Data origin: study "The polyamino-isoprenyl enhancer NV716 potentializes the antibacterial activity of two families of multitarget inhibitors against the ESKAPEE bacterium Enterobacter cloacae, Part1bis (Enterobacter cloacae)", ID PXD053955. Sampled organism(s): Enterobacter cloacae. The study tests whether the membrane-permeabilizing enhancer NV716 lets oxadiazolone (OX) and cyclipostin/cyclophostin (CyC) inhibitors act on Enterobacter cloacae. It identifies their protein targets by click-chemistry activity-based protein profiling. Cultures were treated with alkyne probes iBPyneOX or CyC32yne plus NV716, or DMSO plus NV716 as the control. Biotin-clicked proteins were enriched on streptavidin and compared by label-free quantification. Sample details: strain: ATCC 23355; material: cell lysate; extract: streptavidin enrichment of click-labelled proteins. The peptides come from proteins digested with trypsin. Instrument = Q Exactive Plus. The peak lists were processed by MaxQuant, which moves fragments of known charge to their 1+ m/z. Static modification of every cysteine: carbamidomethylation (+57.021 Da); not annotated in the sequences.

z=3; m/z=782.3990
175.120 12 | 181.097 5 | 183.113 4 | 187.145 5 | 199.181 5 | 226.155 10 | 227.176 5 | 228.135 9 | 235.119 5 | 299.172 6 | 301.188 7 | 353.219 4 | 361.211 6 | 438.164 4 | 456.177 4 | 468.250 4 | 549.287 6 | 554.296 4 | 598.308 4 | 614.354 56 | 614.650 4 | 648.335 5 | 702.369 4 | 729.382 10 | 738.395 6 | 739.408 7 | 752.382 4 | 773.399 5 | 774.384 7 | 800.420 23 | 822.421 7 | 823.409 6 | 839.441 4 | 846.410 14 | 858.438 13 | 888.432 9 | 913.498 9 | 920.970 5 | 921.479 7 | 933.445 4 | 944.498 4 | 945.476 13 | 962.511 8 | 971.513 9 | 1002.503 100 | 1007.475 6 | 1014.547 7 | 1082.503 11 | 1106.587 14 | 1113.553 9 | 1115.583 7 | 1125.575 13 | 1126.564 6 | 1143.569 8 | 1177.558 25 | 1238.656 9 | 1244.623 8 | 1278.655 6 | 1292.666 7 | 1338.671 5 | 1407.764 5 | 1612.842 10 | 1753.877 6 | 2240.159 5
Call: KIAAGDTSNLGDTSTLADPGVVDK (90%)
Molecular formula: C98H165N27O39 | Theoretical neutral mass: 2344.1758 Da | Share of listed intensity explained: 28% | Cleavages seen: 10 of 23 | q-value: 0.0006 | Source protein: Acetyl-coenzyme A synthetase (acs, A0A2T4Y5T6) | Residues: 617-640 | Observed mass: 2344.175 Da | Order not fixed by the main ion series: K1-N9, G11-D12, P19-V21, V22-K24
Ion assignments: 299.172 (y6-NH3^2), 353.219 (internal PGVV), 361.211 (y3), 468.250 (internal PGVVD), 614.354 (y6), 729.382 (y7), 773.399 (b16^2), 800.420 (y8), 858.438 (b9), 913.498 (y9), 971.513 (b10), 1014.547 (y10), 1115.583 (a12), 1143.569 (b12), 1244.623 (b13)